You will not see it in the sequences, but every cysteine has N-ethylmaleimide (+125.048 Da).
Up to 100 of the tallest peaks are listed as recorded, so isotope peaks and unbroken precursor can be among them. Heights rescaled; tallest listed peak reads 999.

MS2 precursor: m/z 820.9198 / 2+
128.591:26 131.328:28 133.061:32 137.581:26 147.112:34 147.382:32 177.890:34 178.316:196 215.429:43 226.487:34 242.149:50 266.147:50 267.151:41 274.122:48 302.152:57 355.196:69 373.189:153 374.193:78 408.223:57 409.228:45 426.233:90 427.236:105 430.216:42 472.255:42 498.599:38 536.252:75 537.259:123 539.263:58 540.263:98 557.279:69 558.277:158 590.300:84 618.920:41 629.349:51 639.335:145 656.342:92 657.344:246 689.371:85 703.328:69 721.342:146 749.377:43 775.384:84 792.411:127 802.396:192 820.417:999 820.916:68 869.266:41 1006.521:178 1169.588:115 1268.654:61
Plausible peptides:
1. VAAMVYPFGGHHVQK (moderate)
Identified fragments: 1006.52 [y9] | 373.19 [b4] | 1169.59 [y10] | 374.19 [b4 isotope] | 820.92 [precursor²⁺] | 1268.65 [y11] | 242.15 [b3] | 472.26 [b5] | 147.11 [y1]

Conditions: The study covers Yarrowia lipolytica and Rhodotorula toruloides. Recorded for this sample: strain: IFO0880; material: cells; method: label-free data-dependent acquisition, Orbitrap Fusion Lumos. Digest: trypsin. Fragmentation method: HCD.